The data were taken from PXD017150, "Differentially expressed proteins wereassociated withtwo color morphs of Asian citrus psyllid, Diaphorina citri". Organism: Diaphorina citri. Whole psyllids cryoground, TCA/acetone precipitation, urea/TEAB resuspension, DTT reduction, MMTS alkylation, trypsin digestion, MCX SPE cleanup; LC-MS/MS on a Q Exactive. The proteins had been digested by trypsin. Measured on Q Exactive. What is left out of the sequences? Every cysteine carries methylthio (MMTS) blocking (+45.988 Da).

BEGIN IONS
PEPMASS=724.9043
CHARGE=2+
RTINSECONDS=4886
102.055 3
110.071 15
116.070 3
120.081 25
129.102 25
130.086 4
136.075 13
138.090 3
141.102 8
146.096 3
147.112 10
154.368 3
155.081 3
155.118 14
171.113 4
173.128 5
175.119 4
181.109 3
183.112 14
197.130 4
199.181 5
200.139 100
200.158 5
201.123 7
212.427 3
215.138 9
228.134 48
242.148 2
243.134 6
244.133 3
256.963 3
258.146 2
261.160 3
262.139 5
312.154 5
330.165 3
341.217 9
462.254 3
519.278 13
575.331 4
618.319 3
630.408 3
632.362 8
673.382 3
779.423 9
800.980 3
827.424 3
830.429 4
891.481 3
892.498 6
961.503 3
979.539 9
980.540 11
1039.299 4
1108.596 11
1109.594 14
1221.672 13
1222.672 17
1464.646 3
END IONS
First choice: NIIESLFLGTVDK (secure)
Elemental formula: C66H109N15O21
Calculated monoisotopic mass: 1447.7922 Da
Error: +1.2 ppm
Bonds covered: 10 of 12
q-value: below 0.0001
From protein: Spermine oxidase-like isoform X1 (LOC103519269, A0A1S4EN64)
Taxon: Diaphorina citri
Order not fixed by the main ion series: N1-I2, T10-V11
Interpreted peaks: 200.139 -> a2 | 228.134 -> b2 | 129.102 -> y1-H2O | 120.081 -> Imm-F | 1222.672 -> y11 M+1 | 183.112 -> internal SL-H2O | 1109.594 -> y10 M+1 | 1221.672 -> y11 | 519.278 -> y5 | 1108.596 -> y10 | 147.112 -> y1 | 341.217 -> b3 | 979.539 -> y9 | 215.138 -> internal IE-CO | 779.423 -> y7 | 632.362 -> y6 | 201.123 -> internal SL | 892.498 -> y8 | 243.134 -> internal IE | 262.139 -> y2 | 312.154 -> internal IES-H2O | 173.128 -> internal SL-CO | 130.086 -> y1-NH3 | 171.113 -> internal LG | 330.165 -> internal IES | 261.160 -> internal LF | 462.254 -> y4 | 102.055 -> Imm-E | 244.133 -> y2-H2O | 258.146 -> internal GTV